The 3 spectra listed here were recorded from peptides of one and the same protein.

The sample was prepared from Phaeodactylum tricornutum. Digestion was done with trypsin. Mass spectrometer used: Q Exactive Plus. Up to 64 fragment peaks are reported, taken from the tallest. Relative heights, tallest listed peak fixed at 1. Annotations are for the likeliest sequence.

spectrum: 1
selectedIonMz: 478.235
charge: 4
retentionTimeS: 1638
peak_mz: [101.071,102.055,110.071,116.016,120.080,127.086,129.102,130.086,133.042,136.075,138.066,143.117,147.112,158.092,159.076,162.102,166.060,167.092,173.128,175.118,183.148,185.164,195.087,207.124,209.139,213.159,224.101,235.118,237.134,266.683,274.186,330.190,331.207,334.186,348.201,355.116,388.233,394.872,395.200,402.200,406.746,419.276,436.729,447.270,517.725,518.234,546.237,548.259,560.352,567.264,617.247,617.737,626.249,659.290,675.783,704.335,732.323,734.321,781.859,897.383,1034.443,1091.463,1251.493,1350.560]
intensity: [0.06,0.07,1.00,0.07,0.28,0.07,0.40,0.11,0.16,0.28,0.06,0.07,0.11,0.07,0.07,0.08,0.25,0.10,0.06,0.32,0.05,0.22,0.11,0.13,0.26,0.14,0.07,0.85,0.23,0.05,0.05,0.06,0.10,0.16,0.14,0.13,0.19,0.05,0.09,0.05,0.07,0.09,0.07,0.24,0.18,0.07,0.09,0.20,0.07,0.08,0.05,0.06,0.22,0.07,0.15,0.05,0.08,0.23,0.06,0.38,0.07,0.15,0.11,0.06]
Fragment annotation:
y(1) +R 175.118
y(2) +V 274.186
y(3) +G 331.207
y(5) +C(cam)G 548.259
y(6) +E(cam) 734.321
y(7) +Y 897.383
y(8) +H 1034.443
y(8)(2+) 517.725
y(9) +G 1091.463
y(9)(2+) 546.237
y(10) +C(cam) 1251.493
y(10)(2+) 626.249
y(11) +V 1350.560
y(11)(2+) 675.783
y(12)(2+) +I 732.323
y(13)(2+) +V 781.859
y(14)(3+) +H 567.264
b(3) +IPH 348.201
b(4) +V 447.270
b(5) +I 560.352
y(1)-17 158.092
y(10)-18(2+) 617.247
y(10)-17(2+) 617.737
b(3)-18 330.190
a(2) 183.148
a(4) 419.276
internal GH-28 167.092
internal VI-28 185.164
internal GH 195.087
internal PH-28 207.124
internal HV-28 209.139
internal VI 213.159
internal PH 235.118
internal HV 237.134
internal PHV 334.186
internal C(cam)GH 355.116
immonium H 110.071
immonium C(cam) 133.042
immonium Y 136.075
Proposed sequence: IPHVIVC(cam)GHYE(cam)C(cam)GGVR, 0.90

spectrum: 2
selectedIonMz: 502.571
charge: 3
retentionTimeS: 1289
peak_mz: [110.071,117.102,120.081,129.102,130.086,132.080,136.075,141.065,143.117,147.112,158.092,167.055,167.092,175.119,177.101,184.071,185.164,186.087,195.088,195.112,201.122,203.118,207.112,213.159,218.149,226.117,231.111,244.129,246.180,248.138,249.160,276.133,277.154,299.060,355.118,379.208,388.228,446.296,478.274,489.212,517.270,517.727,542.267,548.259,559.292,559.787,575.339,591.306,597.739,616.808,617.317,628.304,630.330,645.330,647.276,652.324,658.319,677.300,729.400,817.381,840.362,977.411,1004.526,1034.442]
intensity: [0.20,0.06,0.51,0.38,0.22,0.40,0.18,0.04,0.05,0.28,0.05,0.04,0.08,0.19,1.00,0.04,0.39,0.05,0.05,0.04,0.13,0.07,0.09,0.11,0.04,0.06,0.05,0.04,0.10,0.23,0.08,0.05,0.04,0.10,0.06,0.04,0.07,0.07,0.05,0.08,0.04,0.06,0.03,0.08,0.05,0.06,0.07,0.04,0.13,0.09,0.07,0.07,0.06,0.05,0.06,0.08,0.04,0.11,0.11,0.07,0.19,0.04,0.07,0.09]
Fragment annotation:
y(1) +R 175.119
y(4) +GGV 388.228
y(5) +C(cam) 548.259
y(6) +E 677.300
y(7) +Y 840.362
y(8)(2+) +H 489.212
y(9) +G 1034.442
y(9)(2+) 517.727
y(10)(2+) +C(cam) 597.739
y(11)(2+) +V 647.276
b(2) +VI 213.159
y(1)-17 158.092
a(2) 185.164
internal C(cam)GH 355.118
immonium H 110.071
immonium Y 136.075
Proposed sequence: VIVC(cam)GHYEC(cam)GGVR, 0.99

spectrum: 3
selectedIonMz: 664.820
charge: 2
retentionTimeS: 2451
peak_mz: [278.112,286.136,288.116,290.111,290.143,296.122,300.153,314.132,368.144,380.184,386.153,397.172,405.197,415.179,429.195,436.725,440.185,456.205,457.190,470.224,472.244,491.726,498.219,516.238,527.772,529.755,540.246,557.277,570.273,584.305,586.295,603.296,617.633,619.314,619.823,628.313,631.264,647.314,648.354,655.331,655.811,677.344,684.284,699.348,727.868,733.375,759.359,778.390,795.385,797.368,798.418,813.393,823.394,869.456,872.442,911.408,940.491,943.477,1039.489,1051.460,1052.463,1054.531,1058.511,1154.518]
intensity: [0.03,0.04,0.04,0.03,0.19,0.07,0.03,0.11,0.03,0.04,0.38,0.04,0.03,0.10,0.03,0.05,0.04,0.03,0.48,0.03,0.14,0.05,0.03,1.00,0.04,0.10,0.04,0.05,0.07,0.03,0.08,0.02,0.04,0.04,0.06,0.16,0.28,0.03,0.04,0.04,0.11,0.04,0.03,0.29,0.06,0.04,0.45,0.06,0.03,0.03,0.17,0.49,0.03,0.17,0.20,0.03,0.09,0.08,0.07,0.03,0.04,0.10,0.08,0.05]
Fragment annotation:
y(2) +DR 290.143
y(4) +PE 516.238
y(5) +D 631.264
y(6) +K 759.359
y(6)(2+) 380.184
y(7) +I 872.442
y(7)(2+) 436.725
y(8) +A 943.477
y(8)(2+) 472.244
y(9) +D 1058.511
y(9)(2+) 529.755
y(10)(2+) +L 586.295
b(3) +(fo)-ELD 386.153
b(4) +A 457.190
b(5) +I 570.273
b(7) +KD 813.393
b(9) +PE 1039.489
b(10) +D 1154.518
b(3)-18 368.144
b(7)-18 795.385
a(4) 429.195
p-18(2+) 655.811
internal LDA 300.153
internal KDPE 470.224
Proposed sequence: (fo)-ELDAIKDPEDR, 0.90

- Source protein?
  Carbonic anhydrase (CA, Q945G8).

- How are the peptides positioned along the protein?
  IPHVIVCGHYECGGVR (145-160), VIVCGHYECGGVR (148-160), ELDAIKDPEDR (189-199).

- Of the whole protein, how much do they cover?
  27 of 282 residues (10%).